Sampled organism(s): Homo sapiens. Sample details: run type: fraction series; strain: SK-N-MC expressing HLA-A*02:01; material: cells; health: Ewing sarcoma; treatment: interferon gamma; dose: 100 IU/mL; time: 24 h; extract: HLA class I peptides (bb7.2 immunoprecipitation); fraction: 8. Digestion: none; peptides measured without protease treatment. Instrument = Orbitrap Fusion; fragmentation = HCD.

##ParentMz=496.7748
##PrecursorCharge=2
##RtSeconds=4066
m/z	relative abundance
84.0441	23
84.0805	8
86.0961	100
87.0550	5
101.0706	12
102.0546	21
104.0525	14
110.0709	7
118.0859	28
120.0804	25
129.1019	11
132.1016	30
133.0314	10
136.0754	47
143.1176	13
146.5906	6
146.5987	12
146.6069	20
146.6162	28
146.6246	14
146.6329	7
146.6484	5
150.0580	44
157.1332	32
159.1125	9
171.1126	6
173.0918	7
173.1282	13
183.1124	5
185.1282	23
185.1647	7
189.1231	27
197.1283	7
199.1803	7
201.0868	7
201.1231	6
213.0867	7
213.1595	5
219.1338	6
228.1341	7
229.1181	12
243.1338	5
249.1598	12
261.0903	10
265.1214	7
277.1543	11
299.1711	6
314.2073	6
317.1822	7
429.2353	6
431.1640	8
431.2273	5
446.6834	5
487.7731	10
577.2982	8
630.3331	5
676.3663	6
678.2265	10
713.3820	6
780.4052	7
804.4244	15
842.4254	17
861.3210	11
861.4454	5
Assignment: YLATQVQGL 99%
PTMs: none
Chemical formula: C45H73N11O14
Calculated mass: 991.5338 Da
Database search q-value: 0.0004
Protein: Formin-binding protein 4 (FNBP4, Q8N3X1)
Residues: 248-256
Observed mass: 991.535 Da
Order not fixed by the main ion series: Y1-L2, A3-Q5
Peak labels: 86.10 = imm(L/I) | 136.08 = imm(Y) | 132.10 = y1 | 189.12 = y2 | 84.04 = imm(Q-NH3) | 804.42 = b7 | 101.07 = imm(Q) | 249.16 = a2 | 277.15 = b2 | 487.77 = precursor-H2O 2+ | 577.30 = b5 | 317.18 = y3 | 676.37 = b6 | 171.11 = y2-H2O | 299.17 = y3-H2O | 861.45 = b8 | 431.23 = b4-H2O